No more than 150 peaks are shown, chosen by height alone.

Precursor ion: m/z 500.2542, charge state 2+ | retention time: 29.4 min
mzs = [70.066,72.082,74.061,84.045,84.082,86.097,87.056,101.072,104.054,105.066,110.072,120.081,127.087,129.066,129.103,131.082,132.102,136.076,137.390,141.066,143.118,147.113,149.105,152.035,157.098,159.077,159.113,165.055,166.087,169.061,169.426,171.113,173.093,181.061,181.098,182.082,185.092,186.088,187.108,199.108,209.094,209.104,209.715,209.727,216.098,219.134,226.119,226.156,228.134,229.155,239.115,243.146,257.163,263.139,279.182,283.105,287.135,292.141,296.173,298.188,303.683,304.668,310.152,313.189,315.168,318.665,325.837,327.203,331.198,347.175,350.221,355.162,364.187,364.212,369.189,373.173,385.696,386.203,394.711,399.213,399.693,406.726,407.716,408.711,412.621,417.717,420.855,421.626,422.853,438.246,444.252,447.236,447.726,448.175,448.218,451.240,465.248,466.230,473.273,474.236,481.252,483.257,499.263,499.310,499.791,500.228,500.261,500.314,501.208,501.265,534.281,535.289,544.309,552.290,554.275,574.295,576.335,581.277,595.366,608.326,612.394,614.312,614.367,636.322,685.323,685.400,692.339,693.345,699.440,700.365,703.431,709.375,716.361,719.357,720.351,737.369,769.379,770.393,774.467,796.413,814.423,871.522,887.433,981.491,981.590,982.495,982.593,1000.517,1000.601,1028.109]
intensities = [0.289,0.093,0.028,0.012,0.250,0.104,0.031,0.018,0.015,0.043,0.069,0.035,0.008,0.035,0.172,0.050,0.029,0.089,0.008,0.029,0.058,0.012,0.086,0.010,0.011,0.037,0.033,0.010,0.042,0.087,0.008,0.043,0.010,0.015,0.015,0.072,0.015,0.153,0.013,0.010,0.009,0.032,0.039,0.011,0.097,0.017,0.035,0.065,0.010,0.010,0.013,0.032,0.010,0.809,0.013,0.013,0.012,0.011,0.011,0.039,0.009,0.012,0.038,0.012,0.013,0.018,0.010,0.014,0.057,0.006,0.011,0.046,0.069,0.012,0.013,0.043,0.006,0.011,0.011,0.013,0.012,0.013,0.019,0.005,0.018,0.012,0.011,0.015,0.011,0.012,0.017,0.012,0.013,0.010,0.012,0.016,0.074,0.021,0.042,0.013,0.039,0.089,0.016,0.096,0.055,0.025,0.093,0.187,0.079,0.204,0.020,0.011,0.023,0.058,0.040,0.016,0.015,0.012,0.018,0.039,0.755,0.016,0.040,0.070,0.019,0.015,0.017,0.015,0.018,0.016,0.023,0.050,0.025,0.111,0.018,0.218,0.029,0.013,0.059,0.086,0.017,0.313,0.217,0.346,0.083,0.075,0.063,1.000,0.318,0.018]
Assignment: GQNKAHTPF (secure, 99%)
Modified residues: none; Molecular formula: C44H66N14O13; Monoisotopic mass: 998.4934 Da; Precursor mass error: +0.5 ppm; Organism: Homo sapiens; Neutral mass: 998.494 Da
What each peak is:
imm(P) 70.066
imm(T) 74.061
imm(Q-NH3) 84.045
imm(K-NH3) 84.082
imm(N) 87.056
imm(Q) 101.072
imm(H) 110.072
imm(F) 120.081
y1 166.087
b2-NH3 169.061
b2 186.088
y2 263.139
b3-NH3 283.105
b6-NH3(2+) 310.152
b6(2+) 318.665
y3 364.187
b7(2+) 369.189
y7(2+) 407.716
b8-H2O(2+) 408.711
b8(2+) 417.717
int(KAHT) 438.246
int(NKAH) 451.240
b5-H2O 481.252
y5-H2O 554.275
a6 608.326
b6 636.322
a7 709.375
b7-H2O 719.357
b7 737.369
y7-H2O 796.413
y7 814.423

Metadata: Organism of origin: Homo sapiens. Sample conditions: material: ovarian tumor tissue; clinical group: high-grade serous ovarian carcinoma; extract: MHC class I immunoprecipitated peptides (W6/32). Enzyme: none (no digestion step). Instrument for these spectra: Q Exactive HF.